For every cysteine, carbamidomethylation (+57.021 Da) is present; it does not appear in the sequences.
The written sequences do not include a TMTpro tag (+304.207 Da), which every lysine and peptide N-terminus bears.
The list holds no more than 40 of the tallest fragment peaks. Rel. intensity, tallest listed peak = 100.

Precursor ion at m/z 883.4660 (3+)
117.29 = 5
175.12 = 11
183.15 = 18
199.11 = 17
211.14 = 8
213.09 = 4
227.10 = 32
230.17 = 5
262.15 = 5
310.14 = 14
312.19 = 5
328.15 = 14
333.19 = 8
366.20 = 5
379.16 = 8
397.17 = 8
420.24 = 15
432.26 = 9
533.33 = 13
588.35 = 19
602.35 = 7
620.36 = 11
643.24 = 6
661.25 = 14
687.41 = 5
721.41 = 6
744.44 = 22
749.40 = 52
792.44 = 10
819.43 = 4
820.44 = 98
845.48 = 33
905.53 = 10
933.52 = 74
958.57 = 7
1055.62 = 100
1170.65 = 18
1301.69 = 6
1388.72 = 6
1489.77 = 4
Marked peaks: y11 (1055.62); b5 (820.44); b6 (933.52); b4 (749.40); y9 (845.48); int(PE) (227.10); y8 (744.44); y6 (588.35); int(LP-CO) (183.15); y12 (1170.65); int(PE-CO) (199.11); b1 (420.24); int(PET) (328.15); int(PETSMD) (661.25); int(PET-H2O) (310.14); b2 (533.33); y1 (175.12); b3 (620.36); a6 (905.53); a5 (792.44); y4 (432.26); int(LP) (211.14); y3 (333.19); b3-H2O (602.35); y10 (958.57); y13 (1301.69); a4 (721.41); y14 (1388.72); int(PIT) (312.19); y7 (687.41); y2 (262.15); y15 (1489.77); int(DP) (213.09)
Putative IDs: {"DLSEALPETSMDPITGVGVVASR": "confident, 99%"}
Modified residues: only the fixed ones; Molecular formula: C107[13C]7H191N27[15N]2O40S; Calculated mass: 2647.3699 Da; Precursor error: +2.4 ppm; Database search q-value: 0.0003; Order not shown by the fragments: P7-E8, G18-V19

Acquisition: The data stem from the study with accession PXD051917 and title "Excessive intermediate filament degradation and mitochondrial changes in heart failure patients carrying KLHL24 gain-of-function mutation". Sample from Homo sapiens. Cleaved with trypsin. Instrument: Orbitrap Exploris 480; fragmentation: HCD.